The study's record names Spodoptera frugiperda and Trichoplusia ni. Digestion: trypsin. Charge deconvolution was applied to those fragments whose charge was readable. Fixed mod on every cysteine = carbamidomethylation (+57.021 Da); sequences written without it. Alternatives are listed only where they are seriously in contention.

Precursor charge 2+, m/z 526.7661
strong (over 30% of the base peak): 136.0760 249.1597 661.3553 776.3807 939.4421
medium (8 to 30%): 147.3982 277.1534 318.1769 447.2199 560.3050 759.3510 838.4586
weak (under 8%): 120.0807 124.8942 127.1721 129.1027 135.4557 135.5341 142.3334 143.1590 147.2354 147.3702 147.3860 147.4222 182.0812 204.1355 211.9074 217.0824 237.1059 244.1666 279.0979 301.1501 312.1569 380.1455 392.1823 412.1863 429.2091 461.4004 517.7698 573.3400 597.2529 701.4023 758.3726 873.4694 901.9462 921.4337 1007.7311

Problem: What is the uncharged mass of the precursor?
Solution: 1051.518 Da, from (m/z − 1.00728) × 2.

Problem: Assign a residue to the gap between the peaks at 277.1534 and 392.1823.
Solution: It works out to 115.0289, which fits aspartate (D) (residue mass 115.0269).

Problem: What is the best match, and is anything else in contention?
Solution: LYDTIENGK (firm)

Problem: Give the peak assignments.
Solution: y7 (776.38), a2 (249.16), Imm-Y (136.08), y8 (939.44), y6 (661.36), y3 (318.18), b2 (277.15), y4 (447.22), y5 (560.31), y7-NH3 (759.35), y7-H2O (758.37), internal YD (279.10), y3-NH3 (301.15), y4-H2O (429.21), y8-H2O (921.43), internal YDT (380.15), b3 (392.18), internal DT (217.08), y2 (204.14), y1-H2O (129.10)

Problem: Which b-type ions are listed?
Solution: b2 and b3.

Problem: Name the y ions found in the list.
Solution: y2, y3, y4, y5, y6, y7 and y8.

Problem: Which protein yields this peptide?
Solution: 28S ribosomal protein S30, mitochondrial (LOC113503435, A0A7E5WKH0, Trichoplusia ni), residues 405 to 413.